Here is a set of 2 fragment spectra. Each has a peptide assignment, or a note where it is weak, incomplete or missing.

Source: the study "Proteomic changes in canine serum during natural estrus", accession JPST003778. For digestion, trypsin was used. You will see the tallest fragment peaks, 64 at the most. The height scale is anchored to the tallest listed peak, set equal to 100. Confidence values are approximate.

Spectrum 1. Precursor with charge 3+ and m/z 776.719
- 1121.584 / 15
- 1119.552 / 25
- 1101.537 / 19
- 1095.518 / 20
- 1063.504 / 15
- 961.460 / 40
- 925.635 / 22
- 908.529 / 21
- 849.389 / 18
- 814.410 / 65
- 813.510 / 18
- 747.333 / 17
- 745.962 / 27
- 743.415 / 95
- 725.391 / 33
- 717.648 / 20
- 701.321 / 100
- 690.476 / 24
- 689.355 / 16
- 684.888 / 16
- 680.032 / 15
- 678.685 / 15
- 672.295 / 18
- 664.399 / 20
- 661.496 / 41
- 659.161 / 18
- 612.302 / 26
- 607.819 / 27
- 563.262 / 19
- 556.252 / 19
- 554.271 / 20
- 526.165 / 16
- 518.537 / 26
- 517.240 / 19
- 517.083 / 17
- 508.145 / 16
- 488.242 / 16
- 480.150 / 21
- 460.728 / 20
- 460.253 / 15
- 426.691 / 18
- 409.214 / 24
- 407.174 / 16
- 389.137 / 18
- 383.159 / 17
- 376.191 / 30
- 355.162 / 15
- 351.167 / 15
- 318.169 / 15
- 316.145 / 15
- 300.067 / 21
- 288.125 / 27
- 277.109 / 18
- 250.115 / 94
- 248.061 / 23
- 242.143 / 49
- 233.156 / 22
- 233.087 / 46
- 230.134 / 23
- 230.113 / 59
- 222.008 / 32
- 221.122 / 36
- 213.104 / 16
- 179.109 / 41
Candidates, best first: {"NYQEAKDVFLGTFLYEYAR selected as M+1": "low"}
Observed mass: 2327.135 Da (M+1 peak)
Peaks accounted for:
701.321 y5
250.115 a2
814.410 y6
961.460 y7
607.819 y10-18^2+
1119.552 y9
409.214 y3
1095.518 b9
1101.537 y9-18
849.389 b7
351.167 y5^2+

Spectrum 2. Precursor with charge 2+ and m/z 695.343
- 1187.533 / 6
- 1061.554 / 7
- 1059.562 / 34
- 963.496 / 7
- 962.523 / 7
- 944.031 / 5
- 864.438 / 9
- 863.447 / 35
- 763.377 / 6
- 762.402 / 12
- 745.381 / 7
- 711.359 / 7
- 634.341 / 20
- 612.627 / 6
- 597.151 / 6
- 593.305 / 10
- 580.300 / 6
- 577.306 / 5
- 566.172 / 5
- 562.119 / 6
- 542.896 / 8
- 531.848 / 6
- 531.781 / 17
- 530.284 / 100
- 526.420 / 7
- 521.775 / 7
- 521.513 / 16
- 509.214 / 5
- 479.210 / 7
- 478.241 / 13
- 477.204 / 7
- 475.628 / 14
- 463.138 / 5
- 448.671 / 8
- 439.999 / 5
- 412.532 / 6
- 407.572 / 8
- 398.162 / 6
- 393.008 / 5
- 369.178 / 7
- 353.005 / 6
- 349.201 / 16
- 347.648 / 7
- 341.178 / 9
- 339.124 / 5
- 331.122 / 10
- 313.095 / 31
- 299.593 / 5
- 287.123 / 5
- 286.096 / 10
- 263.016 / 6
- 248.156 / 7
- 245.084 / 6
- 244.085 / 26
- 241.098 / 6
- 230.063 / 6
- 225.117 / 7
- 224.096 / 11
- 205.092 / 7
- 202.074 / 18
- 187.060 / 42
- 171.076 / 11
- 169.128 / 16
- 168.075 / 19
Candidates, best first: {"ADGSPVTQGVETTK": "high"}
Cleavages seen: 9 of 13; Observed mass: 1388.671 Da; Residues whose order the peaks leave open: A1-S4, T13-K14
Peaks accounted for:
530.284 y10^2+
863.447 y8
1059.562 y10
634.341 y6
349.201 y3
478.241 y4
762.402 y7
331.122 b4
593.305 y12-18^2+
341.178 int. GSPV
521.775 y10-17^2+
962.523 y9
248.156 y2
745.381 y7-17
577.306 y5